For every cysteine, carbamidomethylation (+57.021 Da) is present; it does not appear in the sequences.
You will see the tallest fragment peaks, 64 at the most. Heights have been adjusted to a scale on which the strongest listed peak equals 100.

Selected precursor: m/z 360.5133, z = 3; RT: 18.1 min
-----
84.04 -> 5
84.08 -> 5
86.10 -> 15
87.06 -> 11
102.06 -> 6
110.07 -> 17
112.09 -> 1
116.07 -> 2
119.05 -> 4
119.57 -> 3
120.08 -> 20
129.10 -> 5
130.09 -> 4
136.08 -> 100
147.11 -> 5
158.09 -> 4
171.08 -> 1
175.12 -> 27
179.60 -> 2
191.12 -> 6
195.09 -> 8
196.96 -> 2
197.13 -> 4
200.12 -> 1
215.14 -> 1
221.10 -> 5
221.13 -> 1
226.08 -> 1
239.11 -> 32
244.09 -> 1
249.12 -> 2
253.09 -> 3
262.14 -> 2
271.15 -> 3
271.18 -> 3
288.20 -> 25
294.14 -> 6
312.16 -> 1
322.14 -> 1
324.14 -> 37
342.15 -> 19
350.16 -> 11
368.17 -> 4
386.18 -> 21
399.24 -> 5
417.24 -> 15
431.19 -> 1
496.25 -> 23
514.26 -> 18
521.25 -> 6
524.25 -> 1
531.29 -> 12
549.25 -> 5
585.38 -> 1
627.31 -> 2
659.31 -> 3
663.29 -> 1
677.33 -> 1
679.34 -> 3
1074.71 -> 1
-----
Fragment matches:
mz,ion
175.12,y1 +R
288.20,y2 +L
417.24,y3 +E
531.29,y4 +N
239.11,b2 +HT
386.18,b3 +F
549.25,b4 +Y
663.29,b5 +N
158.09,y1-NH3
271.18,y2-NH3
399.24,y3-H2O
200.12,y3-H2O^2
514.26,y4-NH3
221.10,b2-H2O
368.17,b3-H2O
521.25,a4
221.13,internal TF-CO
226.08,internal NE-H2O
244.09,internal NE
249.12,internal TF
84.04,Imm-E-H2O
86.10,Imm-L/I
87.06,Imm-N
102.06,Imm-E
110.07,Imm-H
112.09,Imm-R-NH3
120.08,Imm-F
136.08,Imm-Y
Call: HTFYNELR - almost certain
Elemental formula: C49H70N14O14; Intensity explained: 68%; Bond coverage: 6 of 7; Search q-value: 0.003; Organism: Sordaria macrospora; Measured neutral mass: 1078.518 Da; Specificity: one end was not made by the enzyme; Order not shown by the fragments: H1-T2

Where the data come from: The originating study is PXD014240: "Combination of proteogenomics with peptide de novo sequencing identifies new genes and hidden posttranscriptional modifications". Biological source: Sordaria macrospora. The sample: strain: R19027 (wild type); genotype: wild type; genome: PRJNA391581; material: mycelium; time: 7 days; medium: BMM liquid medium; method: trypsin digestion, pH 8. Digestion: trypsin.